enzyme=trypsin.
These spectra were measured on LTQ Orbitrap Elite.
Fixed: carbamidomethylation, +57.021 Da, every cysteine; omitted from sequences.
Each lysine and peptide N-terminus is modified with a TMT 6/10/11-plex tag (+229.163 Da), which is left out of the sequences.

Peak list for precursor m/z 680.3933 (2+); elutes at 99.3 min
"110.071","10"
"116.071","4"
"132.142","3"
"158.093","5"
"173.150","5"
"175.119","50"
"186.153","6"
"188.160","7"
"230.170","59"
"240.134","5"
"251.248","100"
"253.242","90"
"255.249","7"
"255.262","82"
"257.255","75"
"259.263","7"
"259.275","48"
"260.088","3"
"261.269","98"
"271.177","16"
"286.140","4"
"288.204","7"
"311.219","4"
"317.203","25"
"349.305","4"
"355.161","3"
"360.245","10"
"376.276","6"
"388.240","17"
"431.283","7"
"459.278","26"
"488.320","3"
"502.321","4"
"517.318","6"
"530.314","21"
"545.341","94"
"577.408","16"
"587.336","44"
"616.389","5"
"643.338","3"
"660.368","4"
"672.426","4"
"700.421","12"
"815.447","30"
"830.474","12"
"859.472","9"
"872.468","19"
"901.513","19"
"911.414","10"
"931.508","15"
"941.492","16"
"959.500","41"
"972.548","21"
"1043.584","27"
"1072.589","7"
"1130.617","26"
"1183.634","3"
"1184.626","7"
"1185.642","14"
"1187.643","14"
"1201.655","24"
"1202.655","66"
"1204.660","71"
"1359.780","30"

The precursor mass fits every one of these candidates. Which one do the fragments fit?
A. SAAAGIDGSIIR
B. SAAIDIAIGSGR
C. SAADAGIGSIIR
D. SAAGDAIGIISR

Choose A, SAAAGIDGSIIR. Matched b and y ions: 19 for A, 7 for B, 14 for C and 11 for D.

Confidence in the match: firm
Annotated peaks: y1-NH3 158.093, y1 175.119, intact tag 230.170, DGS internal 260.088, y2-NH3 271.177, GID internal 286.140, y2 288.204, b1 317.203, a2 360.245, b2 388.240, a3 431.283, b3 459.278, y4 488.320, a4 502.321, b4 530.314, y5 545.341, b5 587.336, y6-NH3 643.338, y6 660.368, a6 672.426, b6 700.421, b7 815.447, y8 830.474, b8 872.468, y9 901.513, a9 931.508, b9-H2O 941.492, b9 959.500, y10 972.548, y11 1043.584, b10 1072.589, p 1359.780